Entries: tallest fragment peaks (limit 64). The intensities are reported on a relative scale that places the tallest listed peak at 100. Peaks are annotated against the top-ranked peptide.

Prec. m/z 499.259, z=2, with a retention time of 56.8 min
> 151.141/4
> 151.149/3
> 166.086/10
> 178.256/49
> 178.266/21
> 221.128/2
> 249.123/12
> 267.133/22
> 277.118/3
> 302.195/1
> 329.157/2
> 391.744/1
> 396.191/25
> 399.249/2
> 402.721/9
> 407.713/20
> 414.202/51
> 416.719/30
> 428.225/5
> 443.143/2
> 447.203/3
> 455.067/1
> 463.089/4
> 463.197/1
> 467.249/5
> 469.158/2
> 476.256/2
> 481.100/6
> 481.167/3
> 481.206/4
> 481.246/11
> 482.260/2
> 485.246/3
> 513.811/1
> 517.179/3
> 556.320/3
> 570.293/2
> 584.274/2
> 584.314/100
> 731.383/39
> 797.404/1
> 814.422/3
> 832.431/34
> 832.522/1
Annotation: 584.314 is b6; 414.202 is y3; 731.383 is b7; 832.431 is b8; 416.719 is b8++; 396.191 is y3-H2O; 267.133 is y2; 407.713 is b8-H2O++; 249.123 is y2-H2O; 166.086 is y1; 428.225 is b4; 556.320 is a6; 814.422 is b8-H2O; 485.246 is b5; 570.293 is y5; 329.157 is b3
Possible sequences:
* GRDVGVFTF (very high, 99%)
Theoretical neutral mass: 996.5029 Da | Organism: Homo sapiens | Order not fixed by the main ion series: G1-D3

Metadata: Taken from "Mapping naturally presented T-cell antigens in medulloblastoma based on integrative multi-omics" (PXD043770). The sample comes from Homo sapiens. Sample details: material: brain tumor tissue; clinical group: medulloblastoma; extract: HLA class I immunoprecipitation (W6/32). The peptides were not produced by a protease digestion step. Acquired on Orbitrap Fusion Lumos with CID.